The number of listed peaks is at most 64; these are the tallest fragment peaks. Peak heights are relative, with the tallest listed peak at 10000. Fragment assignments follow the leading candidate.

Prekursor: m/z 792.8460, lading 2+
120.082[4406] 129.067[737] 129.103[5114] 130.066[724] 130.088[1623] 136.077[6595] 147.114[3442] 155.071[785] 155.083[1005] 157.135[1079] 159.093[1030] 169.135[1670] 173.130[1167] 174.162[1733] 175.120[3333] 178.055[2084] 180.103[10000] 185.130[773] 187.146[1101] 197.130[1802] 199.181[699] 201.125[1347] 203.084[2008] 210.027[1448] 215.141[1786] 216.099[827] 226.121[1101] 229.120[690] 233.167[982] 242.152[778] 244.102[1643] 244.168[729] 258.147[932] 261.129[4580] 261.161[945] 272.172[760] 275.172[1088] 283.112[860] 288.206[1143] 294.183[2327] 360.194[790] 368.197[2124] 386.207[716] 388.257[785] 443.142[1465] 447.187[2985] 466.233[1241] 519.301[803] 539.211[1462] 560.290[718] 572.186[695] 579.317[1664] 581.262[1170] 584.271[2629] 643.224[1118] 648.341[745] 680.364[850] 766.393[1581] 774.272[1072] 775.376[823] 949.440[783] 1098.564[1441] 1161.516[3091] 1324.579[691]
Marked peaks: 147.114 -> y1, 275.172 -> y2, 388.257 -> y3, 519.301 -> y4, 360.194 -> y6^2, 949.440 -> y8, 1161.516 -> y10, 581.262 -> y10^2, 1324.579 -> y11, 261.129 -> b2, 129.103 -> y1-18, 130.088 -> y1-17, 258.147 -> y2-17, 197.130 -> b2-64, 443.142 -> internal PDDD, 572.186 -> internal PDDDE, 643.224 -> internal PDDDEA, 136.077 -> imm Y
Matches:
- LM[Oxidation]YPDDDEAMLQK - 99%
Modified residues: oxidation on M2; Calculated mass: 1583.6847 Da; Matched intensity: 34%; Backbone bonds with an ion: 8 of 12; From protein: Ankyrin repeat and LEM domain-containing protein 2 (ANKLE2, Q86XL3); Residues: 382-394; Organism: Homo sapiens; Measured neutral mass: 1583.677 Da; Residues the ladder does not order: L1-M2, P4-D5, E8-A9

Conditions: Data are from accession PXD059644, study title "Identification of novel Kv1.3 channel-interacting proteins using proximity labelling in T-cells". The sample derives from Homo sapiens. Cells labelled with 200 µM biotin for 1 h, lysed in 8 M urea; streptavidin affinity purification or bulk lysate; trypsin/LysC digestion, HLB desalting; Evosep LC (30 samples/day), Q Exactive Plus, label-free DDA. Conditions of this sample: strain: Jurkat clone E6-1; material: cells; medium: RPMI-1640 with 10% FBS. For digestion, trypsin was used. Where isotope peaks gave a fragment's charge, it was converted to its singly charged m/z.